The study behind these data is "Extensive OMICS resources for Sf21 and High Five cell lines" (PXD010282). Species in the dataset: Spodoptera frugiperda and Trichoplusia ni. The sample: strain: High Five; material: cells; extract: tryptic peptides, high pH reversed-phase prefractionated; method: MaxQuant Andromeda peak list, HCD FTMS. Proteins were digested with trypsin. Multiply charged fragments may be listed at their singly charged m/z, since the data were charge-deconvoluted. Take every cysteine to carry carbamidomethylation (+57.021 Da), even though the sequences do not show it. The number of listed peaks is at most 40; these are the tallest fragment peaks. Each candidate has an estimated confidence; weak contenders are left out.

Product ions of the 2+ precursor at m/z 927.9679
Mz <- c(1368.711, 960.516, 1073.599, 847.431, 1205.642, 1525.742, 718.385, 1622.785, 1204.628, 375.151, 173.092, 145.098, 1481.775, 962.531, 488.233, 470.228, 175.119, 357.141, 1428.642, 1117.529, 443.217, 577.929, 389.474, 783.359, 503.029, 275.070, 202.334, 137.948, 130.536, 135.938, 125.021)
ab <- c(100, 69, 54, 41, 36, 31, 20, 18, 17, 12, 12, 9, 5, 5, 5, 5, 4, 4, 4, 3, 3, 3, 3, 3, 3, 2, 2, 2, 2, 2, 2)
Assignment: TASDIYMLLENTSGALR
Reliability: secure, 99%
Modifications: none; Chemical formula: C79H131N21O28S; Calculated mass: 1853.9193 Da; Share of listed intensity explained: 52%; Cleavages seen: 9 of 16; Protein: N-acetyl-D-glucosamine kinase (LOC113495493, A0A7E5VPI1); Species: Trichoplusia ni; Neutral mass: 1853.921 Da; Order taken from the database: T1-A2, S3-D4, N11-L16
Assignments: 175.119: y1, 718.385: y7, 847.431: y8, 960.516: y9, 1073.599: y10, 1204.628: y11, 173.092: b2, 375.151: b4, 488.233: b5, 357.141: b4-18, 470.228: b5-18, 145.098: a2